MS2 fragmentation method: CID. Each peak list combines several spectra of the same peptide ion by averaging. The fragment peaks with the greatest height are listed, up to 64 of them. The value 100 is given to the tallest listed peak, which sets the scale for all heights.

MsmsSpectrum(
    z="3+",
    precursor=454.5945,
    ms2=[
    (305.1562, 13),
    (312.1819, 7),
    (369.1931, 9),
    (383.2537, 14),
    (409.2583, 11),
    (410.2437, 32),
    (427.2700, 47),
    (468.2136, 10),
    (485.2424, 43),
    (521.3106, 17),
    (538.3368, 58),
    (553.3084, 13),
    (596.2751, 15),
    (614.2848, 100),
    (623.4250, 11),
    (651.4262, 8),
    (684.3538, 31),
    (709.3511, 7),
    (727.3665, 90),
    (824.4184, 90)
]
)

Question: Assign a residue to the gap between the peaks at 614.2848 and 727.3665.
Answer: Gap 113.0817: leucine or isoleucine (L/I), residue mass 113.0841.

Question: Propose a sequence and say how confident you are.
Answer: RPGVKPLEYFR
Conf.: confident, 99%

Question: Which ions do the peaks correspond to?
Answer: y4 (614.2848); y5 (727.3665); y6 (824.4184); b5 (538.3368); y3 (485.2424); b4 (410.2437); b5-17 (521.3106); y4-18 (596.2751); y2-17 (305.1562); y3-17 (468.2136); y5-18 (709.3511)